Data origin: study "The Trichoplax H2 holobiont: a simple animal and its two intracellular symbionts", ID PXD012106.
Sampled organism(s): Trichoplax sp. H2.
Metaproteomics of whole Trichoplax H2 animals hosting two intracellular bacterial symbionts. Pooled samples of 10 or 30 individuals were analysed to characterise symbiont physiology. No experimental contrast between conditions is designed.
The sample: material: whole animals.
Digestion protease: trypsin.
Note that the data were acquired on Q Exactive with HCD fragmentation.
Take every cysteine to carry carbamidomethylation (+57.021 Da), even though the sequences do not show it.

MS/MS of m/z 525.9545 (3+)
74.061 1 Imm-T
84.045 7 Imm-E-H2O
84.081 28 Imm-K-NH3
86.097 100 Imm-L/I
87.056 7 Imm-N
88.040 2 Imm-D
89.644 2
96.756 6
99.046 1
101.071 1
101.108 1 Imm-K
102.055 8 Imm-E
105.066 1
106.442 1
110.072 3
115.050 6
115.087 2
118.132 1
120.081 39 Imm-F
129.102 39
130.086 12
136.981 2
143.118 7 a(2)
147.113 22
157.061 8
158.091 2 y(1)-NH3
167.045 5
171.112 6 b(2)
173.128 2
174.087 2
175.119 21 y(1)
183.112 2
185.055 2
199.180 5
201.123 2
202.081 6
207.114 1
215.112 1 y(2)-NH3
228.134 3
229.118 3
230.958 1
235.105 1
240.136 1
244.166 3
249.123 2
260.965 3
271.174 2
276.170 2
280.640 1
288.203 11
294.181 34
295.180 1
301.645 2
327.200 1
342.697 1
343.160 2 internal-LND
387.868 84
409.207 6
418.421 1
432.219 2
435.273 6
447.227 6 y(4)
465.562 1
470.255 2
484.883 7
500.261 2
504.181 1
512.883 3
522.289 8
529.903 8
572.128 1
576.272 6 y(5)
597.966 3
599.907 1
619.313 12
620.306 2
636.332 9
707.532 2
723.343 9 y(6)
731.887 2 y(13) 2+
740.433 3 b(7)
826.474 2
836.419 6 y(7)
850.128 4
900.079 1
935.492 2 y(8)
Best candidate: LGLNDKVLFENTGR (prob. 0.99)
PTMs: none | Calculated mass: 1574.8417 Da | Mass error: +0.0 ppm | Backbone bonds with an ion: 8 of 13 | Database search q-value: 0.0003 | Precursor neutral mass: 1574.842 Da | Residues the ladder does not order: L3-K6, N11-G13